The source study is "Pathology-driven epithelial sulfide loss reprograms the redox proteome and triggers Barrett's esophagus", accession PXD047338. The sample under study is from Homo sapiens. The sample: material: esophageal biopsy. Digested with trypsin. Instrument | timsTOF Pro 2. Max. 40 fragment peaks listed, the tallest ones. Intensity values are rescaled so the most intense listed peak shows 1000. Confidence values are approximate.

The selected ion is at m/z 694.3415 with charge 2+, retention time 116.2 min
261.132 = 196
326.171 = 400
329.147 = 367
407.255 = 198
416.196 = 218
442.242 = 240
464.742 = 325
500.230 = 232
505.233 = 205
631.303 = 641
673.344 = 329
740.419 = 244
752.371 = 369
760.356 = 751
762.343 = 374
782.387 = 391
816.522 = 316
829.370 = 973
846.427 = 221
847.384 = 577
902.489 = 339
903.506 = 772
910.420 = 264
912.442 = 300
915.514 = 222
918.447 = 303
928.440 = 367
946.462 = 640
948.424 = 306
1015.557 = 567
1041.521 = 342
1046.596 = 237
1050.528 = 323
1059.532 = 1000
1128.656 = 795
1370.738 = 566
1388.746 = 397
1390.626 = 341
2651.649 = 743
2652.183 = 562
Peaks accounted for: 329.15 [y2], 442.24 [y3], 631.30 [b6], 760.36 [b7], 847.38 [b8], 946.46 [b9], 1059.53 [b10], 829.37 [b8-H2O], 928.44 [b9-H2O], 1041.52 [b10-H2O], 326.17 [int. PVE]
Putative peptide: M[Oxidation]LSSPVESVLFY
Estimated probability: 0.90
Monoisotopic mass: 1386.6741 Da | Mass error: -4.1 ppm | Bonds covered: 5 of 11 | Protein: Junction plakoglobin (JUP, P14923) | Protein positions: 234-245 | Protein's organism: Homo sapiens | Order taken from the database: M1-V6, F11-Y12